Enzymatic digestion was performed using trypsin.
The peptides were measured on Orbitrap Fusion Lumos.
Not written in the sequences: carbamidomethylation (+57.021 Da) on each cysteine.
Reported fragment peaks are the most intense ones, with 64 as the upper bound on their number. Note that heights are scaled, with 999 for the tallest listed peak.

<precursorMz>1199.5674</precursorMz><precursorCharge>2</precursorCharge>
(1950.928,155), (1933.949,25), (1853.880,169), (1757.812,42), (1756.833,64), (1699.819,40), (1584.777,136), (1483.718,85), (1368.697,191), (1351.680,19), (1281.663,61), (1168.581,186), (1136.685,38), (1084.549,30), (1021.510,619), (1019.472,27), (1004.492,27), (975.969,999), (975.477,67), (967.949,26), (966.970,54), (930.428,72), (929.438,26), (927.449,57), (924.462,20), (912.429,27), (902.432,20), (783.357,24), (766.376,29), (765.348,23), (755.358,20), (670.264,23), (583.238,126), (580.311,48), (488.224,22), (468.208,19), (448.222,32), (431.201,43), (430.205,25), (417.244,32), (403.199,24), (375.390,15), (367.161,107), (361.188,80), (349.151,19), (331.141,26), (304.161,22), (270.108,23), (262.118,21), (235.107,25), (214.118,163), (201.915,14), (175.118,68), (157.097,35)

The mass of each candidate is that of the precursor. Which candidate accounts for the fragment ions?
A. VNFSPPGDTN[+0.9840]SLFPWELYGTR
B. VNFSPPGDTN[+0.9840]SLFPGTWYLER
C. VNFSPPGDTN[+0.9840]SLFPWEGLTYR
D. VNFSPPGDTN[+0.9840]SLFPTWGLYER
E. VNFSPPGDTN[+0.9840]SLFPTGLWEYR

It is B, VNFSPPGDTN[+0.9840]SLFPGTWYLER. Matching the b and y ions to the spectrum gives 18 for A, 22 for B, 18 for C, 20 for D and 19 for E.

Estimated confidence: 0.99
Annotated peaks: y1 175.118 | b2 214.118 | internal FS 235.107 | internal NF 262.118 | internal PGD 270.108 | y2 304.161 | internal NFS-H2O 331.141 | internal NFS 349.151 | b3 361.188 | internal PPGD 367.161 | internal FPGT 403.199 | y3 417.244 | b4-H2O 430.205 | b4 448.222 | internal PPGDT 468.208 | y4 580.311 | internal PPGDTN[+0.9840] 583.238 | y5 766.376 | y7 924.462 | y16(2+) 927.449 | y17-H2O(2+) 966.970 | y17(2+) 975.969 | y8-NH3 1004.492 | y18(2+) 1019.472 | y8 1021.510 | y9 1168.581 | y10 1281.663 | y11-NH3 1351.680 | y11 1368.697 | y12 1483.718 | y13 1584.777 | y14 1699.819 | y15 1756.833 | y16 1853.880 | y17 1950.928